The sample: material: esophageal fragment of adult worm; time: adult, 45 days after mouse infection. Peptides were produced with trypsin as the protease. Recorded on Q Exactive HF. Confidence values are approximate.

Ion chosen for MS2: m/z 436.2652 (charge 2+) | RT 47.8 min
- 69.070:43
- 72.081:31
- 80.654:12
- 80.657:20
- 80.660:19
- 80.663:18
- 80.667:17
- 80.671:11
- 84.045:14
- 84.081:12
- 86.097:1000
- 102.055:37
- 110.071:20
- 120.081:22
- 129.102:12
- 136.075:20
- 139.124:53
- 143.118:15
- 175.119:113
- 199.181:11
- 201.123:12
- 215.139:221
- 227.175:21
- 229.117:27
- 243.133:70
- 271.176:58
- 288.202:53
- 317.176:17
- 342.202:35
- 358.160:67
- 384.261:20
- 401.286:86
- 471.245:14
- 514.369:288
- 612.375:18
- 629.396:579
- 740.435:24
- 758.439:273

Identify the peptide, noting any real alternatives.
IEDLILR
Probability correct: 99%

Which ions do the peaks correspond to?
y1 +R (175.119) | y2 +L (288.202) | y3 +I (401.286) | y4 +L (514.369) | y5 +D (629.396) | y6 +E (758.439) | b2 +IE (243.133) | b3 +D (358.160) | b4 +L (471.245) | y2-NH3 (271.176) | y3-NH3 (384.261) | y5-NH3 (612.375) | y6-H2O (740.435) | a2 (215.139) | internal LI-CO (199.181) | internal DL-CO (201.123) | internal LI (227.175) | internal DL (229.117) | internal DLI (342.202) | imm(E-H2O) (84.045) | imm(L/I) (86.097) | imm(E) (102.055)

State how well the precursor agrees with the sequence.
By calculation the m/z is 436.2660, which means an error of -1.9 ppm.